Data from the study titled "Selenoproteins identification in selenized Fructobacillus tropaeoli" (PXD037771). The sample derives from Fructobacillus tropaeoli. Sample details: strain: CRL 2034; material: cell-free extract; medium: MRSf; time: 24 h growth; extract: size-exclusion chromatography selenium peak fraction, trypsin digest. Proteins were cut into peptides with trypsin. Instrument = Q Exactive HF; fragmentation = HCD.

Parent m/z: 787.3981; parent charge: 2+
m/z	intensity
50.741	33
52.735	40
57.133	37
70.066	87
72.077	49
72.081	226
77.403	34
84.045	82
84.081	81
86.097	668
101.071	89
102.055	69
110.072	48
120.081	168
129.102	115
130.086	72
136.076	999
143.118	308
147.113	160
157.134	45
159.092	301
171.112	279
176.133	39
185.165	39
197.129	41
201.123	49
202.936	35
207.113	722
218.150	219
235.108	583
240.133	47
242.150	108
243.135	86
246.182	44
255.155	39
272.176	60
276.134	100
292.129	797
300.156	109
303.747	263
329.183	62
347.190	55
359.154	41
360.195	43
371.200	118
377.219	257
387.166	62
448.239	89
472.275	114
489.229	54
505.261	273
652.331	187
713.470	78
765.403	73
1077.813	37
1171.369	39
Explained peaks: 84.045: imm E-H2O, 84.081: imm K-NH3, 86.097: imm L/I, 101.071: imm Q, 102.055: imm E, 120.081: imm F, 129.102: y1-H2O, 130.086: y1-NH3, 136.076: imm Y, 143.118: internal GL-CO, 147.113: y1, 171.112: internal GL, 201.123: y2-NH3, 207.113: a2, 218.150: y2, 235.108: b2, 242.150: internal QL, 243.135: internal LE, 276.134: internal FQ, 292.129: b3, 300.156: internal GLE, 329.183: y3-H2O, 347.190: y3, 359.154: internal GTEA, 448.239: y4, 505.261: y5, 652.331: y6, 765.403: y7
Candidate: YAGLEFQLFGTEAK
Estimated probability: 99%
Modified residues: none | Formula: C74H108N16O22 | Calculated monoisotopic mass: 1572.7824 Da | Precursor error: -0.5 ppm | Intensity explained: 74% | Bond coverage: 9 of 13 | From protein: Phosphate acyltransferase (plsX, A0A3F3HE58) | Residues: 29-42 | Organism: Fructobacillus tropaeoli | Residues the ladder does not order: Y1-A2, L4-Q7